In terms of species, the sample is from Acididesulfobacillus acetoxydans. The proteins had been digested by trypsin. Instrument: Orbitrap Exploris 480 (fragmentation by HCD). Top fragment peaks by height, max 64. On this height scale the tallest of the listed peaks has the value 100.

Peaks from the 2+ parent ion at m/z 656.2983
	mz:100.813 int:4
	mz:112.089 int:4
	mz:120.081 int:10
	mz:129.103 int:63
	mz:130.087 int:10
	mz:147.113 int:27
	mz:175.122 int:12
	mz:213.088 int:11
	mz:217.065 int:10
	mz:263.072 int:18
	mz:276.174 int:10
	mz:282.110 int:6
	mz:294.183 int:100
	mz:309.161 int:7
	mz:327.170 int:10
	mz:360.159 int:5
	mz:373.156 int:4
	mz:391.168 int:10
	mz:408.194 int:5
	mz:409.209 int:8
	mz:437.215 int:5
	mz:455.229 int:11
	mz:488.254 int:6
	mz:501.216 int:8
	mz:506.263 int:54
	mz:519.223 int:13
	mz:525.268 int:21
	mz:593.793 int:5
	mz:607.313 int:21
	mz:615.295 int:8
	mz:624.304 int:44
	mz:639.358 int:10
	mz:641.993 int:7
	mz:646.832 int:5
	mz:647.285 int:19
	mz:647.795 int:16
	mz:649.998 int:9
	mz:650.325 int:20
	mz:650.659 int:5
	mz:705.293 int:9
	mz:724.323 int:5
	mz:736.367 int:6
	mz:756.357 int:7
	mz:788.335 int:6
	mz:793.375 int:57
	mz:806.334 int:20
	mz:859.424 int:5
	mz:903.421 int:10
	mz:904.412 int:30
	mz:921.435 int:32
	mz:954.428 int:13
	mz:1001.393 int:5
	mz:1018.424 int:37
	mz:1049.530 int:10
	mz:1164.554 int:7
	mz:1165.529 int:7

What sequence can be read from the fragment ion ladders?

Given a precursor m/z of 656.2983 and a charge of 2+, the neutral mass equals 1310.582 Da.

y series (read from the C-terminus; start 19.018, water plus a proton):
y1 147.113: +128.095 = K
y2 294.183: +147.070 = F
y3 409.209: +115.026 = D
y4 506.263: +97.054 = P
y5 607.313: +101.050 = T
y? 793.375: +186.062 = a gap that fits W, or A + D, or E + G (order open)
y? 921.435: +128.060 = Q
y? 1049.530: +128.095 = K
y? 1164.554: +115.024 = D
From the last y ion to the intact peptide (MH+): 147.04 = M(+15.99)

b series, N-terminal end first, starting from the mass of a proton (1.007):
b2 263.072: +262.065 = a gap that fits D + M(+15.99), or M + M (order open)
b3 391.168: +128.096 = K
b4 519.223: +128.055 = Q
b? 705.293: +186.070 = a gap that fits W, or A + D, or E + G (order open)
b? 806.334: +101.041 = T
b? 1018.424: +212.090 = a gap that fits D + P (order open)
Going from the last b ion to the whole peptide (MH+ minus water): 275.15 = a gap that fits F + K (order open)

Reading, N- to C-terminus: M(+15.99)DKQ[gap 186.070]TPDFK (unresolved stretches are given as masses).

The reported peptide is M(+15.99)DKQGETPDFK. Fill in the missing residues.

The gap of 186.070 is GE, calculated 186.064.
Total: 1310.581 Da calculated, 1310.582 Da from the precursor.

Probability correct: 99%
Annotation:
147.113,y1
294.183,y2
409.209,y3
506.263,y4
607.313,y5
793.375,y7
921.435,y8
1049.530,y9
525.268,y9 2+
1164.554,y10
263.072,b2
391.168,b3
519.223,b4
705.293,b6
806.334,b7
1018.424,b9
129.103,y1-H2O
130.087,y1-NH3
276.174,y2-H2O
488.254,y4-H2O
903.421,y8-H2O
904.412,y8-NH3
327.170,b3-CH4SO
373.156,b3-H2O
455.229,b4-CH4SO
501.216,b4-H2O
788.335,b7-H2O
1001.393,b9-NH3
624.304,p-CH4SO 2+
647.285,p-H2O 2+
647.795,p-NH3 2+
213.088,int. PD
360.159,int. PDF
120.081,immonium F